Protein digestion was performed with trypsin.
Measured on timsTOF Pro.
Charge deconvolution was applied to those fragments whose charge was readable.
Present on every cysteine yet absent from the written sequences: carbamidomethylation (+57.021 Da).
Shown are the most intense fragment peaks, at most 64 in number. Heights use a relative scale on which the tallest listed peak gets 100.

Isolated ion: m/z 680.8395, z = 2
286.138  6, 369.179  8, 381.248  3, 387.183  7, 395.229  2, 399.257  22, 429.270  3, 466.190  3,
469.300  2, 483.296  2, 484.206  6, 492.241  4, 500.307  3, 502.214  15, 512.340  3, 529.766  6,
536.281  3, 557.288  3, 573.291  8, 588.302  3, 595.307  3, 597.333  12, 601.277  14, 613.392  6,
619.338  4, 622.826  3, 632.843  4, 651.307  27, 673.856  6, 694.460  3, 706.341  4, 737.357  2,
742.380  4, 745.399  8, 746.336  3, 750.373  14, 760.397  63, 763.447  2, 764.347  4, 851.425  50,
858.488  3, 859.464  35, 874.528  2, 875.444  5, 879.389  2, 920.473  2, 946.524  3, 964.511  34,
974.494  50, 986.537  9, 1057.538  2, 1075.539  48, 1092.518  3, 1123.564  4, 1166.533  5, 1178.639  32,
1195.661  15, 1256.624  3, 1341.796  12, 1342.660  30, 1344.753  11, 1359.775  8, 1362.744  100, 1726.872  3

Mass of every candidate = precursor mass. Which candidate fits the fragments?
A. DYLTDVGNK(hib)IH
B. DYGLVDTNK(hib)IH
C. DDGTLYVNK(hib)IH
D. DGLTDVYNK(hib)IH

D; DGLTDVYNK(hib)IH. b and y ions that find a matching peak: 4 for A, 4 for B, 6 for C and 12 for D.

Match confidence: 90%
What each peak is:
483.296  y3
597.333  y4
760.397  y5
859.464  y6
974.494  y7
1075.539  y8
286.138  b3
387.183  b4
502.214  b5
601.277  b6
764.347  b7
1092.518  b9
1057.538  y8-H2O
529.766  y8-NH3++
369.179  b4-H2O
484.206  b5-H2O
746.336  b7-H2O
492.241  internal YNK(hib)